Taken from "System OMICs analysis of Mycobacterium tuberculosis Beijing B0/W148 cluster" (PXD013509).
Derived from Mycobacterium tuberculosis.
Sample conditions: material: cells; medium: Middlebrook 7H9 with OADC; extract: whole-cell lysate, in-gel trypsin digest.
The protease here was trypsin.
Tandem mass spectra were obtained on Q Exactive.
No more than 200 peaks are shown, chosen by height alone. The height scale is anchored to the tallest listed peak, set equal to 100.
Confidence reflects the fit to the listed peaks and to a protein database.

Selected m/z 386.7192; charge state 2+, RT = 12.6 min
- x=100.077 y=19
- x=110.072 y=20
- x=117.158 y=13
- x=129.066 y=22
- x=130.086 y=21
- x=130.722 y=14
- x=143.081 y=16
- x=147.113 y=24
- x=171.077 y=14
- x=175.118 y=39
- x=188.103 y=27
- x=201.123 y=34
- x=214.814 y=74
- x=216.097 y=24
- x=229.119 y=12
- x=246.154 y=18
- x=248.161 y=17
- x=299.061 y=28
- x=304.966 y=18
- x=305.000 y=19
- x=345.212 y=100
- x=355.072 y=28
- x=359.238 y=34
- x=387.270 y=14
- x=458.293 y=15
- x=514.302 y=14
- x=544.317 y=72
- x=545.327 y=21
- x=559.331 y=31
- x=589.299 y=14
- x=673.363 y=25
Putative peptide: VENAIAR [very high]
Monoisotopic mass: 771.4239 Da
Precursor mass error: -0.1 ppm
Matched intensity: 28%
Cleavages seen: 5 of 6
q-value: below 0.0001
From protein: Arginine--tRNA ligase (argS, P9WFW5)
Species: Mycobacterium tuberculosis
Observed mass: 771.424 Da
Annotated peaks:
ion	m/z
y1	175.118
a2	201.123
b2	229.119
y2	246.154
y3	359.238
y5	544.317
y6	673.363